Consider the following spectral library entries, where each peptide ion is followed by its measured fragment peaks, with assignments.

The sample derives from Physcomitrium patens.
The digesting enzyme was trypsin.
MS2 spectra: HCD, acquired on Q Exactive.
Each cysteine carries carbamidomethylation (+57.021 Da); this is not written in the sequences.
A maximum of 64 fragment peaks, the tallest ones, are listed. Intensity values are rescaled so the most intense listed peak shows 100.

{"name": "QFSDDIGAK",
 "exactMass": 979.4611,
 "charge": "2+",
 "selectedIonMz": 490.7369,
 "mz_array": [101.071,104.302,113.063,117.308,120.081,122.324,129.102,130.086,136.076,137.072,147.076,147.113,173.127,175.120,179.106,186.091,201.122,203.065,203.116,215.138,217.133,218.149,230.128,231.112,237.136,242.112,244.128,248.139,257.153,259.107,262.140,275.170,276.133,318.094,388.254,425.083,465.229,481.733,503.282,562.278,575.208,618.306,705.342,745.319,791.385],
 "intensity_array": [22,9,10,10,58,9,33,20,19,14,15,60,10,27,11,17,18,16,13,19,28,10,35,100,15,10,12,19,20,15,11,54,11,23,35,15,14,68,36,11,31,21,72,13,14],
 "ion": ["a1","","","","immonium F","","y1-18","y1-17","","","","y1","","","","","y2-17","internal SD","","","","y2","","","","","","a2","","b2-17","","y3","b2","internal SDD","y4","","","precursor-18^2+","y5","","b5-18","y6","y7","b7-18",""]}
Probability: 99%

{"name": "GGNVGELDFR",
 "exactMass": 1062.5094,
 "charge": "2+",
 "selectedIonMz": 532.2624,
 "mz_array": [102.055,110.620,115.050,120.081,121.078,126.618,129.102,131.082,136.076,137.073,143.118,144.544,149.108,168.127,169.097,173.107,175.119,186.124,187.108,199.181,201.123,215.139,219.136,229.093,283.139,284.161,300.166,322.187,394.574,437.215,474.265,550.297,573.336,679.339,736.365,758.425,835.428,893.327],
 "intensity_array": [8,5,21,29,5,5,10,7,15,9,11,5,6,5,7,6,14,23,10,12,9,12,6,78,20,11,23,78,6,8,14,22,6,12,100,8,15,6],
 "ion": ["immonium E","","b2","immonium F","","","","","","","","","","","","","y1","","","","","","","b3","","","","y2","","y3","","y4","","y5","y6","","y7",""]}
Probability: 99%

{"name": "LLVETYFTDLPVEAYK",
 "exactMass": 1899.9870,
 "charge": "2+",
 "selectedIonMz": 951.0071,
 "mz_array": [120.081,121.077,129.102,130.086,131.047,136.075,137.072,147.112,149.070,169.133,185.164,197.128,199.180,201.123,213.086,213.159,215.138,221.105,227.175,229.118,229.168,237.122,265.117,277.154,281.222,310.175,310.212,312.155,326.170,326.243,330.166,342.203,360.190,364.148,376.148,381.212,394.163,397.207,409.279,425.239,427.290,439.252,443.249,455.285,457.263,473.274,489.236,510.251,538.321,556.334,560.267,701.396,706.377,723.335,819.462,934.490,1035.538,1164.586,1182.606,1345.664,1362.634,1446.712,1575.746,1576.761],
 "intensity_array": [14,6,7,4,6,19,4,11,8,6,8,8,61,9,6,12,5,4,100,22,4,7,6,5,5,12,5,14,18,17,15,6,5,4,6,12,4,14,6,6,5,4,4,7,4,5,4,13,5,4,5,4,62,4,27,16,34,4,44,20,10,16,7,8],
 "ion": ["immonium F","","y1-18","y1-17","","immonium Y","","y1","","internal PV-28","internal LV-28","internal PV","a2","internal VE-28","","internal LV","","","b2","internal VE","","internal TY-28","internal TY","","","y2","internal LPV","internal VET-18","internal DLP","b3","internal VET","internal LVE","","internal FTD","","y3","","internal PVEA","","internal DLPV","a4","internal LPVE","internal LVET","b4","","","","y4","b5-18","b5","internal PVEAY","","y6","","y7","y8","y9","y10-18","y10","y11","","y12","y13","y13 isotope"]}
Probability: 99%

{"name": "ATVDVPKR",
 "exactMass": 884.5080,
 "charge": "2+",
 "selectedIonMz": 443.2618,
 "mz_array": [110.071,116.697,117.710,129.103,130.086,131.097,137.074,145.097,147.113,149.107,155.083,173.092,173.128,175.119,177.327,179.107,201.175,231.112,254.148,256.554,357.218,387.187,400.266,400.948,403.731,407.741,484.980,499.333,614.363,713.428,771.317,772.331,825.900],
 "intensity_array": [42,18,19,40,19,34,20,66,27,23,18,55,27,41,17,28,26,20,20,21,49,21,72,21,24,19,17,71,100,67,26,24,20],
 "ion": ["","","","","","","","a2","","","b2-18","b2","","y1","","","","","b3-18","","y6^2+","b4","y3","","","y7^2+","","y4","y5","y6","","",""]}
Probability: 99%

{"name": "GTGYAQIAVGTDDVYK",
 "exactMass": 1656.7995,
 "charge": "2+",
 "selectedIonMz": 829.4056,
 "mz_array": [129.102,131.062,136.076,147.113,153.064,219.097,239.499,261.150,289.145,303.176,316.486,351.164,432.184,505.436,508.241,524.269,529.262,612.271,797.372,799.600,896.424,967.473,1015.482,1080.557,1208.620,1279.644],
 "intensity_array": [25,17,45,18,15,22,16,23,19,45,16,32,18,17,22,19,15,18,71,19,23,53,100,40,22,23],
 "ion": ["y1-18","","immonium Y","y1","","","","","","","","","b5-18","","","y4","","","y7","","y8","y9","","y10","y11","y12"]}
Probability: 99%